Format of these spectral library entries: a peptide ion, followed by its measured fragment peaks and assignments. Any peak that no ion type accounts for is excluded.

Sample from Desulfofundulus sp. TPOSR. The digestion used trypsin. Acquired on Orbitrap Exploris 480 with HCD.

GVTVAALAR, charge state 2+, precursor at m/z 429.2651
129.103 [43] a2
157.098 [18] b2
173.129 [27] internal-VT-CO
175.120 [8] y1
183.114 [3] internal-VT-H2O
185.130 [2] internal-AL
201.124 [10] internal-VT
229.130 [3] y2-NH3
240.135 [15] b3-H2O
246.156 [3] y2
256.167 [2] internal-AAL
258.146 [12] b3
272.163 [2] internal-TVA
327.203 [1] internal-AALA
339.204 [5] b4-H2O
342.216 [2] y3-NH3
343.198 [2] internal-TVAA
357.214 [2] b4
359.243 [5] y3
410.240 [1] b5-H2O
420.259 [4] p-H2O++
484.293 [2] y5-NH3
501.316 [100] y5
600.385 [30] y6
683.425 [1] y7-H2O
684.411 [1] y7-NH3
701.433 [50] y7
Confidence: 0.99